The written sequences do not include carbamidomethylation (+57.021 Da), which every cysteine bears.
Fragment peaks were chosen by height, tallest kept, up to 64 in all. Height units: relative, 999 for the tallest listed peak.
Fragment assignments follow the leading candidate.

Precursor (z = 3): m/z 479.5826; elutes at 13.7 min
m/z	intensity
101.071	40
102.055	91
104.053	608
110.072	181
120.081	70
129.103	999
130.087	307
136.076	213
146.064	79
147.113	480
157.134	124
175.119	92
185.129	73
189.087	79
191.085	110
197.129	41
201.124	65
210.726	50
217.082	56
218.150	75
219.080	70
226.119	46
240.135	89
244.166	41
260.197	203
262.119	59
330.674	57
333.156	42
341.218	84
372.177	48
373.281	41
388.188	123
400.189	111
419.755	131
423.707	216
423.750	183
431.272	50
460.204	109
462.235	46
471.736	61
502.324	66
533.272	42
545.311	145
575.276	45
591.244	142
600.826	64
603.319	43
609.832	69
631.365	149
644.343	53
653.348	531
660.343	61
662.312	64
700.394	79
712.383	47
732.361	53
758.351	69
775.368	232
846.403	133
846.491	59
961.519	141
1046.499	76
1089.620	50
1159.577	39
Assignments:
147.113  y1 +K
260.197  y2 +L
373.281  y3 +I
502.324  y4 +E
631.365  y5 +E
846.491  y7 +SK
423.750  y7(2+)
961.519  y8 +D
1089.620  y9 +K
545.311  y9(2+)
609.832  y10(2+) +E
653.348  y11(2+) +S
219.080  b2 +MS
591.244  b5 +EKD
129.103  y1-18
130.087  y1-17
600.826  y10-18(2+)
644.343  y11-18(2+)
191.085  a2
189.087  int(SE-28)
217.082  int(SE)
372.177  int(EEI)
460.204  int(SEKD)
102.055  imm E
104.053  imm M
Peptide call: MSEKDSKEEILK [near certain, 99%]
Molecular formula: C60H105N15O23S
Share of listed intensity explained: 60%
Bond coverage: 10 of 11
Protein match: Caltractin (LOC116291872, A0A6P8HEV8)
Position in protein: 97-108
Neutral mass: 1435.726 Da

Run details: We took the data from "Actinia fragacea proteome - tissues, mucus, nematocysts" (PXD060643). Biological source: Actinia fragacea. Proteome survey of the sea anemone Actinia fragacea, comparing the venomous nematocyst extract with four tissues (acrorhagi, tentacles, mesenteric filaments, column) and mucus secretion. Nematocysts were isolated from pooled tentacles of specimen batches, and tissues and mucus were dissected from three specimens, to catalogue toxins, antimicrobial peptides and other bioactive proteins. The sample: extract: SDT buffer protein extract, trypsin digest. Proteins were subjected to digestion with trypsin. How were the spectra acquired? On Q Exactive HF, using HCD.